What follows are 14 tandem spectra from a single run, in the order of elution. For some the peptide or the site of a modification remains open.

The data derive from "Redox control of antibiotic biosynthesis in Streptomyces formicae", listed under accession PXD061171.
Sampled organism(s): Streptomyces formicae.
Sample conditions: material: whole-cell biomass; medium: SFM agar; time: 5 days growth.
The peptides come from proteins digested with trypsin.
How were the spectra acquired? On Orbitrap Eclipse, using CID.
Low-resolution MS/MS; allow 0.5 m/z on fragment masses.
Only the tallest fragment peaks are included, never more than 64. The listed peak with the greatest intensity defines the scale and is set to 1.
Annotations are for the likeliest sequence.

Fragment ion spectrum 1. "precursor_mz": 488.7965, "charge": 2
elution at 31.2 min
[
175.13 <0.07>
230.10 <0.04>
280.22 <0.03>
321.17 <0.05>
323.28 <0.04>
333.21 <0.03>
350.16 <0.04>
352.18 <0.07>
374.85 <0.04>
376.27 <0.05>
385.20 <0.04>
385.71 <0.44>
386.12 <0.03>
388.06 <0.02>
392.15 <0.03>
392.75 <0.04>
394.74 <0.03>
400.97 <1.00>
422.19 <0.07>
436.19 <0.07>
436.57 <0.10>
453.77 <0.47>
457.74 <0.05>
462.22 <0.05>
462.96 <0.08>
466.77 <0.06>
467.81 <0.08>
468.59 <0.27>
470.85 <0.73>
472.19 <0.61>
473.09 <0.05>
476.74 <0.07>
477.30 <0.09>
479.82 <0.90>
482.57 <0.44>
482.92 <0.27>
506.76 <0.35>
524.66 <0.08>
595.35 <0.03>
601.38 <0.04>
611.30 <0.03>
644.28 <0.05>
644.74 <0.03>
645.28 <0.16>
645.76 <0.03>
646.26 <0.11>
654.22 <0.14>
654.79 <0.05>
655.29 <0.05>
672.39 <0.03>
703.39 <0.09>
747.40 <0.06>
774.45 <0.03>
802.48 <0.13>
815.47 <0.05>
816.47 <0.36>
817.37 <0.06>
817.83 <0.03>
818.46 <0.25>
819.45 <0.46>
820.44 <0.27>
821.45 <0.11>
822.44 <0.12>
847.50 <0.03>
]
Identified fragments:
175.13,y1
376.27,b1
479.82,p-H2O²⁺
601.38,y6
703.39,b5
802.48,b6
Candidate: (tmtpro)-AAAQGVR
Conf.: 45%
Precursor neutral mass: 975.578 Da

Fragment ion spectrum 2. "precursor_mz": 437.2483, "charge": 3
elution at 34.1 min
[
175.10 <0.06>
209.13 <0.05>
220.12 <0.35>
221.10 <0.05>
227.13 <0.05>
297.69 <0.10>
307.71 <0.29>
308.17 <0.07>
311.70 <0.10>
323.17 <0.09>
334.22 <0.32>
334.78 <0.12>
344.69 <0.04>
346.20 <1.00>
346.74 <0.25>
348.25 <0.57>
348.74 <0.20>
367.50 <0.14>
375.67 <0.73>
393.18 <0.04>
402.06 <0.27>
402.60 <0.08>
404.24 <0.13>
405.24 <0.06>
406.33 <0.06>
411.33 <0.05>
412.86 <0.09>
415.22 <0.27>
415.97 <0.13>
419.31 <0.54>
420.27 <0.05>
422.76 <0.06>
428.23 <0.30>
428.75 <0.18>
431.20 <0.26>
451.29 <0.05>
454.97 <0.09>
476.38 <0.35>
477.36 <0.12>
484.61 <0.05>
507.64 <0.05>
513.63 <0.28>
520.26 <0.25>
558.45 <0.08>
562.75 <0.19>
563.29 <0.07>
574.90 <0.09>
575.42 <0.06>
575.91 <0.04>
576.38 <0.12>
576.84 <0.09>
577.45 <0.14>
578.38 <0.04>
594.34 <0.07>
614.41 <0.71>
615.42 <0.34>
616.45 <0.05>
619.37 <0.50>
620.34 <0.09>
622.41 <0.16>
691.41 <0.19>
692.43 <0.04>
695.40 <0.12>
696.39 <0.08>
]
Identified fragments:
175.10,y1
297.69,y6²⁺
346.20,y7²⁺
415.97,b7²⁺
520.26,b3
594.34,y6
619.37,b4
620.34,b4+i
691.41,y7
692.43,y7+i
Candidate: (tmtpro)-SGAVPGGPAHR
Conf.: 55%
Precursor neutral mass: 1308.723 Da

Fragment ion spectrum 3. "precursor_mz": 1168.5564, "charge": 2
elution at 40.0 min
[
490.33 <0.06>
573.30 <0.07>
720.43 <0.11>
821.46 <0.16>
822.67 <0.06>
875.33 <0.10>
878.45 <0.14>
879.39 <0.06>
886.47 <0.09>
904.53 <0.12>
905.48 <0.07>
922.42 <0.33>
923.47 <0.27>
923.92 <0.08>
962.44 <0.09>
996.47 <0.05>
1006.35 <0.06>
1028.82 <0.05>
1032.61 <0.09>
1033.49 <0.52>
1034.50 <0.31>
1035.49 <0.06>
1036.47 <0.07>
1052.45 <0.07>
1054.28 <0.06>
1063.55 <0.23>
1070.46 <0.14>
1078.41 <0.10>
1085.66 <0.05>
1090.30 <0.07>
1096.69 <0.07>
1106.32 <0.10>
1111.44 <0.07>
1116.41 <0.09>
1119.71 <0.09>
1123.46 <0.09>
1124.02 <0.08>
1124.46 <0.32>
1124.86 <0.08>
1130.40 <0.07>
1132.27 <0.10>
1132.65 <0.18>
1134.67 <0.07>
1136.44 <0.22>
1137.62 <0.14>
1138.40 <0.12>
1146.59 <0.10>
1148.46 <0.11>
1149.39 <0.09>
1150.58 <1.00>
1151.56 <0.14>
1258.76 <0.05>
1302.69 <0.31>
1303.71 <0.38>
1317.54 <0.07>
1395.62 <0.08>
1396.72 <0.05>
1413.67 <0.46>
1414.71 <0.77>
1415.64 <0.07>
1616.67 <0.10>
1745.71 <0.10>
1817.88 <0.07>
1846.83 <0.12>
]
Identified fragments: no assignments
Candidate: unassigned
Precursor neutral mass: 2335.098 Da

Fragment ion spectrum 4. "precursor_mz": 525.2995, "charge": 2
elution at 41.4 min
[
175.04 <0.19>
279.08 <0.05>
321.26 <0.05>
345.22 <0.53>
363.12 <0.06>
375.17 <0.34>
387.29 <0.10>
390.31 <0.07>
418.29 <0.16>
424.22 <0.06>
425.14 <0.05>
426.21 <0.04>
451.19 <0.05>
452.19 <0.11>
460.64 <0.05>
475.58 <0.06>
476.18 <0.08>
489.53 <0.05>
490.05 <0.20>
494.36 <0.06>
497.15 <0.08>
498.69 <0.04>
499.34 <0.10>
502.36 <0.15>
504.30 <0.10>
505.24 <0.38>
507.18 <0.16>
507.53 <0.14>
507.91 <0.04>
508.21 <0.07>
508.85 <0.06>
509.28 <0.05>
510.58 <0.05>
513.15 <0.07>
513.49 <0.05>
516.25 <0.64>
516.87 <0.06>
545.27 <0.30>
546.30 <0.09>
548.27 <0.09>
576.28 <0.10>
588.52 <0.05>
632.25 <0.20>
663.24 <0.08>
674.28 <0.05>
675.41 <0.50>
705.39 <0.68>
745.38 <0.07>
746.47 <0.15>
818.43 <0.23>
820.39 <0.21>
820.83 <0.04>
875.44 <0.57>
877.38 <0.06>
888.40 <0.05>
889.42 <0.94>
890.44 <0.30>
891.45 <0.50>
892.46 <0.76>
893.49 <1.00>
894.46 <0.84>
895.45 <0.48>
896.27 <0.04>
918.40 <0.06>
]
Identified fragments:
175.04,y1
375.17,y3
390.31,a1
418.29,b1
504.30,y4
516.25,p-H2O²⁺
546.30,b3
632.25,y6
675.41,b4
746.47,b5
875.44,b6
Candidate: (tmtpro)-LGAEAER
Conf.: 70%
Precursor neutral mass: 1048.584 Da

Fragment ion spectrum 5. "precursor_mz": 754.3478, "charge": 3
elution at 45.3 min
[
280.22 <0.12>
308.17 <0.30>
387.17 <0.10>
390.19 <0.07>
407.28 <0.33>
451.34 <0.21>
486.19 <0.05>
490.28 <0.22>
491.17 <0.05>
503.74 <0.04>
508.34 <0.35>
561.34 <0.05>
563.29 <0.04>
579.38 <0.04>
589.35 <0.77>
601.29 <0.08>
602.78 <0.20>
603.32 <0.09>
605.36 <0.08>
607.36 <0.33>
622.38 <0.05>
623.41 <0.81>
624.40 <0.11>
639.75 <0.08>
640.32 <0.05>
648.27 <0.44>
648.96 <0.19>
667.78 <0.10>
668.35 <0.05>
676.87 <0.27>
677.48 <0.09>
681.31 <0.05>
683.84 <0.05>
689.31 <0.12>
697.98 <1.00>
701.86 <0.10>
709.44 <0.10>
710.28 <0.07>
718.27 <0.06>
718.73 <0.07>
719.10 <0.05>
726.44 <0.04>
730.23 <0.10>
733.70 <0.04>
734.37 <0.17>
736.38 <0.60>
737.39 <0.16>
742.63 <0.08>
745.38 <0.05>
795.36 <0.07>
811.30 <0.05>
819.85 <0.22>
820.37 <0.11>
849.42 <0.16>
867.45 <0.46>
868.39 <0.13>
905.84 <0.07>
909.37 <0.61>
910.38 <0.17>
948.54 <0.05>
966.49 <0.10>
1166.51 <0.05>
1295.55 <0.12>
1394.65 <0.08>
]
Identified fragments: no assignments
Candidate: unidentified
Precursor neutral mass: 2260.022 Da

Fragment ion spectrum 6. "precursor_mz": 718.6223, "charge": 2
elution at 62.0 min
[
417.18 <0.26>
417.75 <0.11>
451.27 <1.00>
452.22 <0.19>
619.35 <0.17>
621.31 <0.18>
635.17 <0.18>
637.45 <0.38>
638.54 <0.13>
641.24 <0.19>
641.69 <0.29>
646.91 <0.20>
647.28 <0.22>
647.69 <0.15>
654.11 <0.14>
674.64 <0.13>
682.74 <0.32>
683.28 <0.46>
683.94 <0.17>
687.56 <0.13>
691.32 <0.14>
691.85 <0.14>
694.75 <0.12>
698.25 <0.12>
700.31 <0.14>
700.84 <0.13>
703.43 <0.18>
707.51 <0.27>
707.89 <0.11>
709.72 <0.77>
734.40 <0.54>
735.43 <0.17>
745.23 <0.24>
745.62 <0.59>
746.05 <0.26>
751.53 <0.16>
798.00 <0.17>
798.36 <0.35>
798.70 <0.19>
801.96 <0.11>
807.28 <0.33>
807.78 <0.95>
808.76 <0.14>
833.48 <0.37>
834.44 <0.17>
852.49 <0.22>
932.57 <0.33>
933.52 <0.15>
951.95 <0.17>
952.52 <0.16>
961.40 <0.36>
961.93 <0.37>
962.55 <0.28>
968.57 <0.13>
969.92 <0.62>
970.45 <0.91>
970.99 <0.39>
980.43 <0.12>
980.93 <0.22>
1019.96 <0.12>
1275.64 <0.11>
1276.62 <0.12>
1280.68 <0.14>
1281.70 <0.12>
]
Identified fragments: no assignments
Candidate: not identified
Precursor neutral mass: 1435.230 Da

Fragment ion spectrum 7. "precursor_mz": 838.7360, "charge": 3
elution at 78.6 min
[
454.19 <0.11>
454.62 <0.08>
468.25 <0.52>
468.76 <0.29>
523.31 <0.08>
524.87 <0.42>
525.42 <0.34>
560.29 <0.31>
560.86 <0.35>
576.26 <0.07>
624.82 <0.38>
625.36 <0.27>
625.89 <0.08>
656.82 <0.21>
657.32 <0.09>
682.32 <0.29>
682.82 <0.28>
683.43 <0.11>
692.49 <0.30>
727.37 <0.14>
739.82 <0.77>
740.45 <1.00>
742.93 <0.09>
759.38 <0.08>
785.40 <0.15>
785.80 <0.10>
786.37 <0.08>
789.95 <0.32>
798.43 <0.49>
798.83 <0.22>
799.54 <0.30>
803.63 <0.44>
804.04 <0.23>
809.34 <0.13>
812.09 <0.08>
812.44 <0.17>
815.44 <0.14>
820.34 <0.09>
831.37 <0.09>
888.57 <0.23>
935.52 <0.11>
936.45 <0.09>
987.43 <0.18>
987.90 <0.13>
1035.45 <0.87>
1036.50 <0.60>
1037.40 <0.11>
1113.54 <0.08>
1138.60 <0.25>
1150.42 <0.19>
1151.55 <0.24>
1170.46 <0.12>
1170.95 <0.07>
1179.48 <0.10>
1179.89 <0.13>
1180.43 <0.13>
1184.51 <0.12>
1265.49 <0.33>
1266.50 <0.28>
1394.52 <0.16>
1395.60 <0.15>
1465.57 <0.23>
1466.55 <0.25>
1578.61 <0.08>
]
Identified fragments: no assignments
Candidate: none found
Precursor neutral mass: 2513.186 Da

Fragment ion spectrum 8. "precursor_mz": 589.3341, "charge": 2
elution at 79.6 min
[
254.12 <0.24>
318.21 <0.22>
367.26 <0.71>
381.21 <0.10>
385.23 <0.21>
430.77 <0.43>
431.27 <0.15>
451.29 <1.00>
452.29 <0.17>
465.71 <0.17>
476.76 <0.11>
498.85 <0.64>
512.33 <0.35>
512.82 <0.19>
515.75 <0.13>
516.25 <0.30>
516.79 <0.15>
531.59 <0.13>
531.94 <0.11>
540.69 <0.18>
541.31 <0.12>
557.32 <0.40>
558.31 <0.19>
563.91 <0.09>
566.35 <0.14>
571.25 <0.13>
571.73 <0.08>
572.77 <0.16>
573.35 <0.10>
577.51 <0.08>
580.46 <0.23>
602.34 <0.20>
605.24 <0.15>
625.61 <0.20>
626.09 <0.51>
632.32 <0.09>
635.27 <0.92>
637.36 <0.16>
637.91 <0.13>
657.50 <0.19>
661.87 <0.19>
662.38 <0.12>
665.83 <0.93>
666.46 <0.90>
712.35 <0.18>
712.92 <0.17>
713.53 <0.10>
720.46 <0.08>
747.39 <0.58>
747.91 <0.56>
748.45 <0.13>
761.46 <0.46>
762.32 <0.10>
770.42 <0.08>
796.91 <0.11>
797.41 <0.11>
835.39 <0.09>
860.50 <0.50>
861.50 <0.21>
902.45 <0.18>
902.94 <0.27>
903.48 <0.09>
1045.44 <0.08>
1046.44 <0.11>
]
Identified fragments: no assignments
Candidate: no peptide assigned
Precursor neutral mass: 1176.654 Da

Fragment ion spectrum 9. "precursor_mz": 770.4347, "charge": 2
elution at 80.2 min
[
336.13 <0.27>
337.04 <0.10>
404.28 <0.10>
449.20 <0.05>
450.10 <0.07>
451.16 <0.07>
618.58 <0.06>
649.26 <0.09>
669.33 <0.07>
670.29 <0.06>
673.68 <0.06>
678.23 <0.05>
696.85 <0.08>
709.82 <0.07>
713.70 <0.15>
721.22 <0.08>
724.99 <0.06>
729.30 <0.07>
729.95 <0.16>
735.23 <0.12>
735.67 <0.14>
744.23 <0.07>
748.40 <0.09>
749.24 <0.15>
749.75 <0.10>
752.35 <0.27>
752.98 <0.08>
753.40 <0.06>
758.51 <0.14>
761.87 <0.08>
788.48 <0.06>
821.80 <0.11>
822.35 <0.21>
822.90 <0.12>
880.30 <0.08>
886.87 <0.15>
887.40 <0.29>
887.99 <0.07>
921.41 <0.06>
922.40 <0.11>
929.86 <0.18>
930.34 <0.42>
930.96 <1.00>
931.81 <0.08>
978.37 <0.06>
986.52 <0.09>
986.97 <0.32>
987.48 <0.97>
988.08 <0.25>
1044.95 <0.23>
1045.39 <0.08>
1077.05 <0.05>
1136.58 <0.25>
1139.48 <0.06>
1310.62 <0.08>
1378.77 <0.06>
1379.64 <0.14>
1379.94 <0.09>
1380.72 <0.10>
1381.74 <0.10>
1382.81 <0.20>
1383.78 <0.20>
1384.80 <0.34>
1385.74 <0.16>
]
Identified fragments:
404.28,b1
618.58,b3
678.23,y5-NH3
735.23,y6-NH3
752.35,y6
788.48,b5
922.40,y8
1136.58,y10
Candidate: (tmtpro)-VTLGIGYGWNR
Conf.: 30%
Precursor neutral mass: 1538.855 Da

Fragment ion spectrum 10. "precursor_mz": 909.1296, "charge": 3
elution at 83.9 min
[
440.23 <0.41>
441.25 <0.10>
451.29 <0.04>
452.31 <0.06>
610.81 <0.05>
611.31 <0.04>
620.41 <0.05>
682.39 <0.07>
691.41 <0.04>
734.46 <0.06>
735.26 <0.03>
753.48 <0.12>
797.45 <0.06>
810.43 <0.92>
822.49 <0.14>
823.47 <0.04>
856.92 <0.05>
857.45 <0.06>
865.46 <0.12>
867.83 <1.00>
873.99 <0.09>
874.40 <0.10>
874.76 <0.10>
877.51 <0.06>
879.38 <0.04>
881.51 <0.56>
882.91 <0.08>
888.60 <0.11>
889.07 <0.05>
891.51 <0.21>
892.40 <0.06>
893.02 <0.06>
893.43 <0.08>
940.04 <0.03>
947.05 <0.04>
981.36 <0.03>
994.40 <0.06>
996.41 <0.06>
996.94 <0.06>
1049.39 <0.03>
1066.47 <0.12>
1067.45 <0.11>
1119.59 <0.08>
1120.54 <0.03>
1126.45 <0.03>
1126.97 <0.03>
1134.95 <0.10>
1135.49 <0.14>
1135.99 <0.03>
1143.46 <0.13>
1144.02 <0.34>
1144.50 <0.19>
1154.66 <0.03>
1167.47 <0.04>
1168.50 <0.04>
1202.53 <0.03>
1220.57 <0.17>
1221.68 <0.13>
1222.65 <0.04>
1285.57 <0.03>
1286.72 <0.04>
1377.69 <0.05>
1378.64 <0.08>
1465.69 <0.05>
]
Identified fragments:
440.23,y5
441.25,y5+i
620.41,b3
691.41,b4
822.49,b5
823.47,b5+i
881.51,a6
891.51,b6-H2O
892.40,b6-H2O+i
981.36,y10
1119.59,b8
1120.54,b8+i
1144.02,b19²⁺
1202.53,b9-H2O
1220.57,b9
1221.68,b9+i
Candidate: (tmtpro)-DVTAMSPLTPQDLANQNGQPPLGG
Conf.: 90%
Modified residues: a TMTpro tag on the N-terminus; Precursor error: -1.6 ppm; Bonds covered: 7 of 23; Precursor neutral mass: 2724.367 Da

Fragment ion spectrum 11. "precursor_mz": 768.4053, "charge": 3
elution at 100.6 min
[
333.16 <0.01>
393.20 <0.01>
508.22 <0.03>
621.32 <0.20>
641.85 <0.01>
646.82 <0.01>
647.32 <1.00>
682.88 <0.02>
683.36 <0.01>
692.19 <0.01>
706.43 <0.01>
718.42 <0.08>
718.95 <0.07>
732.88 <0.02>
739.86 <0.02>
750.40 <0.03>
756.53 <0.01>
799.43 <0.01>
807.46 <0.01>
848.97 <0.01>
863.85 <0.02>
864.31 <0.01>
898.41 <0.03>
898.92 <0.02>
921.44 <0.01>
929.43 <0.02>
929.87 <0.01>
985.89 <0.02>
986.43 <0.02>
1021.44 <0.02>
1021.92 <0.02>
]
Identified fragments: no assignments
Candidate: unidentified
Precursor neutral mass: 2302.194 Da

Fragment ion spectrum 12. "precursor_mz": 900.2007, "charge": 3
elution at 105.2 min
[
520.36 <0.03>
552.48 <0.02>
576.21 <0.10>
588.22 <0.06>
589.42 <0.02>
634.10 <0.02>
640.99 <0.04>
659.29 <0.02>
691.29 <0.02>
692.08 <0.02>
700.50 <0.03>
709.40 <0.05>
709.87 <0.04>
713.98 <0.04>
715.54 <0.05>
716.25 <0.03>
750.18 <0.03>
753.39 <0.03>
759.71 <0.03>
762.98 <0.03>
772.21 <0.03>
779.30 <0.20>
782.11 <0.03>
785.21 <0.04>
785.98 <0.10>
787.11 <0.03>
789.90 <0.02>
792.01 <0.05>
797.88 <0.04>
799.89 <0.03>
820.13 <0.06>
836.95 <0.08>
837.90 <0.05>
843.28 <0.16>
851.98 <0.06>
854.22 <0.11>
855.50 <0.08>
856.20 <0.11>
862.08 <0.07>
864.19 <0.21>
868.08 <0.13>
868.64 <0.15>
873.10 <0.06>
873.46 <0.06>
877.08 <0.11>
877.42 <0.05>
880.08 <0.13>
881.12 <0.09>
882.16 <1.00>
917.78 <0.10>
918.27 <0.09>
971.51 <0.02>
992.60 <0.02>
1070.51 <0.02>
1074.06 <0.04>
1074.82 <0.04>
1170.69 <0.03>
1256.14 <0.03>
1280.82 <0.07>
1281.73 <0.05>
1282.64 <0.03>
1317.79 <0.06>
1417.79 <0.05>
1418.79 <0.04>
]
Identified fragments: no assignments
Candidate: unassigned
Precursor neutral mass: 2697.580 Da

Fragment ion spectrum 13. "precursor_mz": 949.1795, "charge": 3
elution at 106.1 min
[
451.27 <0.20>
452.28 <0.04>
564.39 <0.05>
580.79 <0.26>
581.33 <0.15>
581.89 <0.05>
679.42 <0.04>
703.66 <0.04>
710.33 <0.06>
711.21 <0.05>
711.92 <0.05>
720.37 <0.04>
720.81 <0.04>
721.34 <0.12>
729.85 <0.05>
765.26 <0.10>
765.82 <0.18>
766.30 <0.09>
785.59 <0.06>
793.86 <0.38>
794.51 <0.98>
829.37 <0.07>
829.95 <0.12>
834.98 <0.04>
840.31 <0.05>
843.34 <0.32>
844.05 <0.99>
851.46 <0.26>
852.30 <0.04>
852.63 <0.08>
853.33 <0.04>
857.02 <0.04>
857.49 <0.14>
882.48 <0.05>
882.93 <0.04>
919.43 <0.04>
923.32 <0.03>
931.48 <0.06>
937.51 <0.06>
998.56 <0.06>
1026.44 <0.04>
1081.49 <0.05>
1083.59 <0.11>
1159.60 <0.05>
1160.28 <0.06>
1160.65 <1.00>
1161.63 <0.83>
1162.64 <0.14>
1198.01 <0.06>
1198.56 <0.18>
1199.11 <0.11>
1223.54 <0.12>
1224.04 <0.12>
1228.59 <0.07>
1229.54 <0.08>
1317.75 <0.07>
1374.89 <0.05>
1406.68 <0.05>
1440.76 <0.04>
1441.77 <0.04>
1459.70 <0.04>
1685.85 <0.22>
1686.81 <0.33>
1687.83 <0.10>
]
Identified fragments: no assignments
Candidate: no peptide assigned
Precursor neutral mass: 2844.517 Da

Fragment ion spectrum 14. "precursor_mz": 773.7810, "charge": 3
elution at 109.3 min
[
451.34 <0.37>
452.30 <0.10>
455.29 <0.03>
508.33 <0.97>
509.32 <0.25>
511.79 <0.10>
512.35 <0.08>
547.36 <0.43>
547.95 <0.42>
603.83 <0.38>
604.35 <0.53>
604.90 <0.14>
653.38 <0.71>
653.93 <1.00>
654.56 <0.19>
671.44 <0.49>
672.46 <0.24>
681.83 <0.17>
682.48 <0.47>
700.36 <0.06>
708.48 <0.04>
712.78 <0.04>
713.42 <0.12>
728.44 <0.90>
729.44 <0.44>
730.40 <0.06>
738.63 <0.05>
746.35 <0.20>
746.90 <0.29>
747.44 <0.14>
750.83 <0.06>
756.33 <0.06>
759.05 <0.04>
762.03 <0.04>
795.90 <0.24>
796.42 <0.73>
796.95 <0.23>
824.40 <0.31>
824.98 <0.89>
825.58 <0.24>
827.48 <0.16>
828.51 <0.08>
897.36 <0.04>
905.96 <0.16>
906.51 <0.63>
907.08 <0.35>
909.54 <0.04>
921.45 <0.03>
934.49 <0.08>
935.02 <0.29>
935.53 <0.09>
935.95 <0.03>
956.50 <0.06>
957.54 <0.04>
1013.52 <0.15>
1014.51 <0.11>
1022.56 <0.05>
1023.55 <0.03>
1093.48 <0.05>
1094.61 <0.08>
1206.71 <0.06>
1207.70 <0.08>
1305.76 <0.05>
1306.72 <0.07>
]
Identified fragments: no assignments
Candidate: no peptide assigned
Precursor neutral mass: 2318.321 Da